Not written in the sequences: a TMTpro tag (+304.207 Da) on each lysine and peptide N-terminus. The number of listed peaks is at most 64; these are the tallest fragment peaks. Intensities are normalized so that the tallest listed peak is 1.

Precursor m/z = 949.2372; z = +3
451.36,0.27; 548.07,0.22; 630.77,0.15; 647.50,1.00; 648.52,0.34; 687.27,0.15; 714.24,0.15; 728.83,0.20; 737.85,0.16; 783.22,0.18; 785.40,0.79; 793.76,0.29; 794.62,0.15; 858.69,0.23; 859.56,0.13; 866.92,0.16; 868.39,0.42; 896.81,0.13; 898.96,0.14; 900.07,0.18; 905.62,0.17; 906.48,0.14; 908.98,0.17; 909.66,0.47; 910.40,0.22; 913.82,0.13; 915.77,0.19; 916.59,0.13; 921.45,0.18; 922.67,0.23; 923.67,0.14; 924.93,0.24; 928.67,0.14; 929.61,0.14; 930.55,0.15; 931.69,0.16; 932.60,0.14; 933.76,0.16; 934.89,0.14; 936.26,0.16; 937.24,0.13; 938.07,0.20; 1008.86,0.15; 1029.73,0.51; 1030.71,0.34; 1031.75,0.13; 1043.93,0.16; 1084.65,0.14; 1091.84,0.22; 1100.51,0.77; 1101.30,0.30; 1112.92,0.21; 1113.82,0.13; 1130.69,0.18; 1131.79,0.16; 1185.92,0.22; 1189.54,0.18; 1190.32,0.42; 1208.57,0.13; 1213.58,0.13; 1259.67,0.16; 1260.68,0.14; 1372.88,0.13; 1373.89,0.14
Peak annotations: 451.36 -> y1, 647.50 -> y3, 1029.73 -> y7, 1130.69 -> y8, 1043.93 -> b17 2+, 1100.51 -> b18 2+, 687.27 -> b10 2+ or y10 2+, 737.85 -> b11 2+ or y11 2+, 785.40 -> b12-H2O 2+ or y12-H2O 2+, 858.69 -> b13 2+ or y13-H2O 2+, 1259.67 -> y9 or b9, 1372.88 -> y10 or b10, 648.52 -> y3 isotope, 1030.71 -> y7 isotope, 1131.79 -> y8 isotope
Best candidate: LLPVGQTVFITIETPDGIPVK, 0.99
Modifications: only the fixed ones
Error: +1.3 ppm
Explained intensity: 37%
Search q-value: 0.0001
From protein: Complement C3 (C3, Q2UVX4)
Organism: Bos taurus
Stretches of unproven order: L1-E13, P15-G17, P19-V20

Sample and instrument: The analysed material came from Homo sapiens. The sample: strain: HEK293T; material: cultured cells; extract: AHA-labelled newly synthesized proteins, streptavidin enrichment. enzyme=trypsin. The peptide ions were fragmented by CID; the mass spectrometer was Orbitrap Fusion Lumos. Fragment masses are of low resolution, good to about 0.5 m/z.